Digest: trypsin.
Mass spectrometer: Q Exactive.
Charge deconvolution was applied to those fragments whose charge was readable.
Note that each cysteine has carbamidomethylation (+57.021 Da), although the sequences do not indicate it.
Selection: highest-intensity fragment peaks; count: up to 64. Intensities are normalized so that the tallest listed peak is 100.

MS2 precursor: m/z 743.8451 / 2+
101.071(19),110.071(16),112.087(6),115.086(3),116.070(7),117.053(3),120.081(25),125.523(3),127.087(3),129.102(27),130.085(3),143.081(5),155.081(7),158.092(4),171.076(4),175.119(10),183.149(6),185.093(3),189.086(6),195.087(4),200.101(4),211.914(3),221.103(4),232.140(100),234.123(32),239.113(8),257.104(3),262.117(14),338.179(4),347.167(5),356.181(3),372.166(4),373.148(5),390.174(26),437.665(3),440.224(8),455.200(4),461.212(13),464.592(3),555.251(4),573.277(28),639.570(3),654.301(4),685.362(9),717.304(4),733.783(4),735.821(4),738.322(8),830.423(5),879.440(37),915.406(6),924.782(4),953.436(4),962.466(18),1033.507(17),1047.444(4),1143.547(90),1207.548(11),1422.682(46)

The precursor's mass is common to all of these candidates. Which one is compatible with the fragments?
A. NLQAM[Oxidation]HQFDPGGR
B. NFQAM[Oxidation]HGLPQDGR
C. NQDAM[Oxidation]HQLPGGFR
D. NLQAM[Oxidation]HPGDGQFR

B (NFQAM[Oxidation]HGLPQDGR). Matches among the b and y ions: 2 for A, 10 for B, 1 for C and 1 for D.

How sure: firm
Annotation: 232.140 y2; 879.440 y8; 234.123 a2; 390.174 b3; 120.081 imm F; 101.071 imm Q; 1033.507 y10-CH4SO; 110.071 imm H; 262.117 b2; 461.212 b4; 1207.548 y11-H2O; 175.119 y1; 685.362 y6; 440.224 y8^2; 112.087 imm R-NH3; 915.406 b8; 347.167 y3; 373.148 b3-NH3; 372.166 b3-H2O; 195.087 int. HG; 158.092 y1-NH3; 200.101 int. QA; 555.251 y5-NH3